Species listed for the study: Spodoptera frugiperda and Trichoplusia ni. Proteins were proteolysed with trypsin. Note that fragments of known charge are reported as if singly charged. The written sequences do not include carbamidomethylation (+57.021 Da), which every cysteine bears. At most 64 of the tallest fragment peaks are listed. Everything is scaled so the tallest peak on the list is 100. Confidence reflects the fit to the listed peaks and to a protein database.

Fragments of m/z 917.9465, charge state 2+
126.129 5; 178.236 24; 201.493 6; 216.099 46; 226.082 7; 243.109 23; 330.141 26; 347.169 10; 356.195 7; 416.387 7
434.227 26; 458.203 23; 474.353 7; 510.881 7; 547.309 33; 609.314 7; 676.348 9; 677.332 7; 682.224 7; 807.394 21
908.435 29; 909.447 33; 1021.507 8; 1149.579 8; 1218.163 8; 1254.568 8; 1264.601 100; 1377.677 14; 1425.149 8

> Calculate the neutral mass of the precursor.
Using (m/z − 1.00728) × 2, the mass is 1833.878 Da.

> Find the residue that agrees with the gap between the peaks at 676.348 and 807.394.
The observed gap, 131.046, agrees with the residue mass of methionine (M), 131.040.

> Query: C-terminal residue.
That is lysine (K).

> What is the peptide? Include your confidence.
SQNQIDQLTMELGTEK, confident, 99%

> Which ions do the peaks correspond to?
b2: 216.099
internal QN: 243.109
b3: 330.141
internal NQI: 356.195
y4: 434.227
b4: 458.203
y5: 547.309
y6: 676.348
y7: 807.394
y8: 908.435
p-17(2+): 909.447
y9: 1021.507
y10: 1149.579
y11: 1264.601
y12: 1377.677

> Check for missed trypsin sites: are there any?
No, none.

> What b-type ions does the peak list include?
b2, b3 and b4.